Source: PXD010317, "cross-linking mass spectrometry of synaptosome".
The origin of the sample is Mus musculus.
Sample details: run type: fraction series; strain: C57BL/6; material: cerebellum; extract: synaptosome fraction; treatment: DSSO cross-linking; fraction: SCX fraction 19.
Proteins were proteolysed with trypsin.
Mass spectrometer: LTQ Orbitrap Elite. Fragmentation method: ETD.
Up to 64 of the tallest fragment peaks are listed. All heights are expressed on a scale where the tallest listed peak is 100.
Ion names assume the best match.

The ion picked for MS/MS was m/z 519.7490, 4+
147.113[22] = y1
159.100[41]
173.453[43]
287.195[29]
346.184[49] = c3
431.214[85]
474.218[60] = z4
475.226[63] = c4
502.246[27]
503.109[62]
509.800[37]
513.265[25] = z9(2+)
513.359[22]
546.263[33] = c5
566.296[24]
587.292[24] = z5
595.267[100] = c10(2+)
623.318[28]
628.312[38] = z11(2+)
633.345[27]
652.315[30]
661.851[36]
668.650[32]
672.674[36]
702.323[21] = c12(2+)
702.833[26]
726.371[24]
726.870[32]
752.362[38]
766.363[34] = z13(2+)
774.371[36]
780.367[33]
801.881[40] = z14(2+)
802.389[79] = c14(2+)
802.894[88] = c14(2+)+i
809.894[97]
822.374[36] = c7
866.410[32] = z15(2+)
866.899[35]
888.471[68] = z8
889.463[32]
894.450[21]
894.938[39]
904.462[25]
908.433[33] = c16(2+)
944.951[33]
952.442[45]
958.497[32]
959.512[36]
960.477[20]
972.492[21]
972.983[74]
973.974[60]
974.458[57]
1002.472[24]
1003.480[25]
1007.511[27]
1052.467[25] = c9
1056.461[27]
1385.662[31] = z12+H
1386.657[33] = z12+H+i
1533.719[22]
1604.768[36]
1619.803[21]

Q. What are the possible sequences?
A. GDREAFEETHLTSLDPMK
Match confidence: 0.99